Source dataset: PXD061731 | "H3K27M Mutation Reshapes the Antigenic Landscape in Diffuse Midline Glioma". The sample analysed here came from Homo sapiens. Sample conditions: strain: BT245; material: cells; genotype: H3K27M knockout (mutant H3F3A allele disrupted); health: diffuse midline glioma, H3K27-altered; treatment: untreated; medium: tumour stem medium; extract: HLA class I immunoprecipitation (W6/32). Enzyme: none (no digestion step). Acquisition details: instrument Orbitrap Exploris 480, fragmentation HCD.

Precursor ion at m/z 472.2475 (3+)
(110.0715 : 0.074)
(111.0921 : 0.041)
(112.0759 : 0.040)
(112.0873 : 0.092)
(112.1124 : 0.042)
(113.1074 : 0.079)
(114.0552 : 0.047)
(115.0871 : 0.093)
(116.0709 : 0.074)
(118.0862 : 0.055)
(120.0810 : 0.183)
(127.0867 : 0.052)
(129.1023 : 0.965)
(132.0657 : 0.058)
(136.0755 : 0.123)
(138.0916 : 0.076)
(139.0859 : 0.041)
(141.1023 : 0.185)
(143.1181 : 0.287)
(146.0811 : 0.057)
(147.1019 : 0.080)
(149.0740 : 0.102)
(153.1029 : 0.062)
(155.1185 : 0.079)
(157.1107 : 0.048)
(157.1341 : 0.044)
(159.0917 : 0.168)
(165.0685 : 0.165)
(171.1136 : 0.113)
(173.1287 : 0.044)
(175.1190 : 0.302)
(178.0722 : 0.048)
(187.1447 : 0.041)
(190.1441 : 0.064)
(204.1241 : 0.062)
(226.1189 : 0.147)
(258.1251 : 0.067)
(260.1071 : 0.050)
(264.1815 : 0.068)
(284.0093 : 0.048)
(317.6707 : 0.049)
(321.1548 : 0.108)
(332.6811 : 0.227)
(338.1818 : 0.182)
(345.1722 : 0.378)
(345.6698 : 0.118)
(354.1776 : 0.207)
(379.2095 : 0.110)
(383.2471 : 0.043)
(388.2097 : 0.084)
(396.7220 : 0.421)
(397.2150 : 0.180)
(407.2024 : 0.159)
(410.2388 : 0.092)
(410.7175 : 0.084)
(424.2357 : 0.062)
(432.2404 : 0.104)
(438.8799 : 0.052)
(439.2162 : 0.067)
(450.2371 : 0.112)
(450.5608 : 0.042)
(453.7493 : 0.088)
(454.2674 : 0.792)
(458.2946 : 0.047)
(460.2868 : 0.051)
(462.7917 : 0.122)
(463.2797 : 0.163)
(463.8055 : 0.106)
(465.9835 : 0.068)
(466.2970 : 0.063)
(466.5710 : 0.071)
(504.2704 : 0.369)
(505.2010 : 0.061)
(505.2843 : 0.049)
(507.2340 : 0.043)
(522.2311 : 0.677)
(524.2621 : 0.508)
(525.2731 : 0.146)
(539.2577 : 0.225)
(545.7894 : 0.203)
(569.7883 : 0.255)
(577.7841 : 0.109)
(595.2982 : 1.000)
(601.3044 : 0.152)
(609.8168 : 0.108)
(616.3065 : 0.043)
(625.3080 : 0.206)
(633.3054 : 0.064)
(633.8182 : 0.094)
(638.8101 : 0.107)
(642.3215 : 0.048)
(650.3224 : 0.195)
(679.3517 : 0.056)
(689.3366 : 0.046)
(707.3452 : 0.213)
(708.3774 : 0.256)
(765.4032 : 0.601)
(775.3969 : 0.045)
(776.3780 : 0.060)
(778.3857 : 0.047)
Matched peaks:
| m/z | ion |
|---|---|
| 112.09 | imm(R-NH3) |
| 136.08 | imm(Y) |
| 159.09 | imm(W) |
| 175.12 | y1 |
| 321.15 | y2-NH3 |
| 338.18 | y2 |
| 345.17 | b6-H2O++ |
| 354.18 | b6++ |
| 379.21 | a3 |
| 407.20 | b3 |
| 410.72 | b7++ |
| 466.57 | prec-NH3+++ |
| 505.20 | b4-NH3 |
| 507.23 | y3-NH3 |
| 522.23 | b4 |
| 524.26 | y3 |
| 577.78 | y9-NH3++ |
| 595.30 | y4 |
| 633.31 | b5-NH3 |
| 650.32 | b5 |
| 679.35 | a6 |
| 689.34 | b6-H2O |
| 707.35 | b6 |
| 708.38 | y5 |
| 765.40 | y6 |
Matches:
#1 RSYDKGLAWYR (prob. 99%)
Monoisotopic mass: 1413.7153 Da
Backbone bonds with an ion: 8 of 10
Observed mass: 1413.721 Da
Stretches of unproven order: R1-Y3